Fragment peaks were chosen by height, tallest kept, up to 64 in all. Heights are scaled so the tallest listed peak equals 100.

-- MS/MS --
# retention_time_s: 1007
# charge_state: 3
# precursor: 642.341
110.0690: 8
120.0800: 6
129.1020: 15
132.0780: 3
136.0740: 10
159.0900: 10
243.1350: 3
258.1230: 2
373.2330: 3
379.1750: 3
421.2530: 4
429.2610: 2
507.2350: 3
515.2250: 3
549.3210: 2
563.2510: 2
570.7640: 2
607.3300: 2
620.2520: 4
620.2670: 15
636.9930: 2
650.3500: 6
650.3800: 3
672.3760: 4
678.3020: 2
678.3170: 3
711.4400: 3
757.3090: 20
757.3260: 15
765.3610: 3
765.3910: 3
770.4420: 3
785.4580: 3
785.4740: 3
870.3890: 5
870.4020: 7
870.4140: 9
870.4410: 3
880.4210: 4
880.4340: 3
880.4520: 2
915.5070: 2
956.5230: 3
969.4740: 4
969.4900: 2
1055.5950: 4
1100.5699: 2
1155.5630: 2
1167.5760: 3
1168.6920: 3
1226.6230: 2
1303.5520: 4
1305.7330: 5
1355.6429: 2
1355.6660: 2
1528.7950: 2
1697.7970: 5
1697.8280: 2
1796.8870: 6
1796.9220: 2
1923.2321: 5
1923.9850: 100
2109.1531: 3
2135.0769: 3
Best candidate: KVQTLEAWVIHGGREDS
Match probability: 99%
Could also be: none in contention
Bond coverage: 10 of 16
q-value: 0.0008
Taxon: Homo sapiens
Observed mass: 1924.001 Da
Peak identities:
| m/z | ion |
|---|---|
| 110.0690 | imm(H) |
| 159.0900 | imm(W) |
| 379.1750 | y7++ |
| 563.2510 | y5 |
| 620.2670 | y6 |
| 678.3170 | y12++ |
| 757.3260 | y7 |
| 770.4420 | b7 |
| 870.4020 | y8 |
| 956.5230 | b8 |
| 969.4740 | y9 |
| 1055.5950 | b9 |
| 1155.5630 | y10 |
| 1168.6920 | b10 |
| 1226.6230 | y11 |
| 1305.7330 | b11 |
| 1355.6429 | y12 |
| 1697.8280 | y15 |
| 1796.8870 | y16 |

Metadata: The sample under study is from Homo sapiens. Recorded for this sample: run type: fraction series; strain: IHW09061; material: HLA-homozygous B lymphoblastoid cells; medium: RPMI with 15% fetal bovine serum and sodium pyruvate; extract: HLA-DQ-bound peptides (SPVL3 antibody affinity eluate); fraction: RP-HPLC fraction 22. Protease digestion: not performed. Spectra from TripleTOF 5600.